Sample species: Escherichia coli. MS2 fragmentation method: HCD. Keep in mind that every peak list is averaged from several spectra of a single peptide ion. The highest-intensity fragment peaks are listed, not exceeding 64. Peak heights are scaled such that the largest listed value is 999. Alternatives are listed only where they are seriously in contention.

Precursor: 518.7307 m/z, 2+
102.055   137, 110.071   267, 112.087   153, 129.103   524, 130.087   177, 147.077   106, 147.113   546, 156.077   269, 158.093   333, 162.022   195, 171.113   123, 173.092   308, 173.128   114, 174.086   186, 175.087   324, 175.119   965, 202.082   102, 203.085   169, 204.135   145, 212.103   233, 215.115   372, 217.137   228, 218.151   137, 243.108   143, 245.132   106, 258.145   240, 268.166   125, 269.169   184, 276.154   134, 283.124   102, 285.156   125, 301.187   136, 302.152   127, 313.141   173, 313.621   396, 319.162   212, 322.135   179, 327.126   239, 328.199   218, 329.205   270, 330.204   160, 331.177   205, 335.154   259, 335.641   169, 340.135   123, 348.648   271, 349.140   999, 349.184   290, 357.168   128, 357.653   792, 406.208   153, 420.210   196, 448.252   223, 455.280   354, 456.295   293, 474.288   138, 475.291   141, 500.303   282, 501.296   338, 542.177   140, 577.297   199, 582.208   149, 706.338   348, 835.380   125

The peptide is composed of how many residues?
Residue count: 9.

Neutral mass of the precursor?
The value is 1035.447 Da, the product of (m/z − 1.00728) and 2.

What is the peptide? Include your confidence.
1. NSEEEVSSR, 99%

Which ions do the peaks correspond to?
{"102.055": "imm(E)", "112.087": "imm(R-NH3)", "158.093": "y1-NH3", "174.086": "a2", "175.119": "y1", "202.082": "b2", "331.177": "y3-H2O", "349.184": "y3", "448.252": "y4", "577.297": "y5", "706.338": "y6", "835.380": "y7"}